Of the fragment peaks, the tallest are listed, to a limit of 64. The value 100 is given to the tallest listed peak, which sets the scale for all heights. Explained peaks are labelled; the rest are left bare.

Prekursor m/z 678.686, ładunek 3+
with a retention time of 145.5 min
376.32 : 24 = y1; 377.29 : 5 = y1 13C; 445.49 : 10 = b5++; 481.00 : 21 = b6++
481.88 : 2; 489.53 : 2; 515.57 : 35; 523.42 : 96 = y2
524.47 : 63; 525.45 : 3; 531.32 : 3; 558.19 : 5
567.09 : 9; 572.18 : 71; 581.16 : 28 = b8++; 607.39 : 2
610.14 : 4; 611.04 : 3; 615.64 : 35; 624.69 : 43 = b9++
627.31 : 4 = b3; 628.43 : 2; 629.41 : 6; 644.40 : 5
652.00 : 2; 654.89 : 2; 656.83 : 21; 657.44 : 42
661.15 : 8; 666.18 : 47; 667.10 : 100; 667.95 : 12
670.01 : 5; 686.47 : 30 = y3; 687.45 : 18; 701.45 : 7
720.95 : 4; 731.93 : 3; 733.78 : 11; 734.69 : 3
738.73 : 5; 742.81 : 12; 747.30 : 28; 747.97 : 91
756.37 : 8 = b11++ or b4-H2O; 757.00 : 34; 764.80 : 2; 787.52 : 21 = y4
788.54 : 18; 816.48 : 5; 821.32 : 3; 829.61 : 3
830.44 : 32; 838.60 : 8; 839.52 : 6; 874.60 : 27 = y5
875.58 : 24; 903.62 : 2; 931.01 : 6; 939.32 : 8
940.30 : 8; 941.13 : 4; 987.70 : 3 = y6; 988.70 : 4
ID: [+229.1629]-MEHFDASLSTYFK[+229.1629]
Reliability: almost certain, 99%
Modified residues: a TMT 6/10/11-plex tag on the N-terminus and a TMT 6/10/11-plex tag on K13; Molecular formula: C88[13C]8H142N18[15N]2O26S; Theoretical neutral mass: 2033.0334 Da; Explained intensity: 28%; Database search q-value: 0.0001; Protein: Very long chain fatty acid elongase 5 (ELOVL5, Q9NYP7); Location: 1-13; Organism: Homo sapiens; Neutral mass: 2033.036 Da; Stretches of unproven order: M1-H3, F4-D5

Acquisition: Origin (species): Homo sapiens. Experimental condition: run type: fraction series; strain: Jurkat; material: cells; health: T-cell acute lymphoblastic leukemia cell line; time: 4 hours; tmt channels: vehicle (DMSO) x3, ALV1 1 µM, ALV2 1 µM; fraction: 11. Digestion was done with trypsin. Fragment spectra were generated by CID and measured on Orbitrap Fusion Lumos. Expect fragment mass errors of up to 0.5 m/z.